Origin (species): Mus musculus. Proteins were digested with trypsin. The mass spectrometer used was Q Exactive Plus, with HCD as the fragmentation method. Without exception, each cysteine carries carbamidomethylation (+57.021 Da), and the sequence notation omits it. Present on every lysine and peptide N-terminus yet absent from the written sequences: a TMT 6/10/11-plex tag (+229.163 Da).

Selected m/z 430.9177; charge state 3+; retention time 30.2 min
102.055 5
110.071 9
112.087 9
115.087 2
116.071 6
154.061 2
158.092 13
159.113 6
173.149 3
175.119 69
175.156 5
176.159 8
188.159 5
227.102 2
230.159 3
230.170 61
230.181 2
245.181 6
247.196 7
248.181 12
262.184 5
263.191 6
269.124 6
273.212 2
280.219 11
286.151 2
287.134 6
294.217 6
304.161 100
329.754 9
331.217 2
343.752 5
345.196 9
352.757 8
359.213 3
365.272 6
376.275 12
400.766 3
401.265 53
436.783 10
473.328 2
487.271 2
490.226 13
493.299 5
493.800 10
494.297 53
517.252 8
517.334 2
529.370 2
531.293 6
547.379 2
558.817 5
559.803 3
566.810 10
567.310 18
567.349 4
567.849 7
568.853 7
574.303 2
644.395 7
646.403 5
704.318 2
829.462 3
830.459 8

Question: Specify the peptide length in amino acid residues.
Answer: A total of 7 residues.

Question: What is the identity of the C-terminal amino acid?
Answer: Arginine, i.e. R.

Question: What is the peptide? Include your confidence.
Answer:
1) KVN[Deamidated]ADER (0.99)

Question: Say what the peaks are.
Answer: 102.055 [imm E]; 112.087 [imm R-NH3]; 158.092 [y1-NH3]; 175.119 [y1]; 230.170 [cleaved tag]; 286.151 [y2-H2O]; 287.134 [y2-NH3]; 294.217 [b1 2+]; 304.161 [y2]; 343.752 [b2 2+]; 401.265 [b3 2+]; 436.783 [b4 2+]; 490.226 [y4]; 494.297 [b5 2+]; 558.817 [b6 2+]; 704.318 [y6]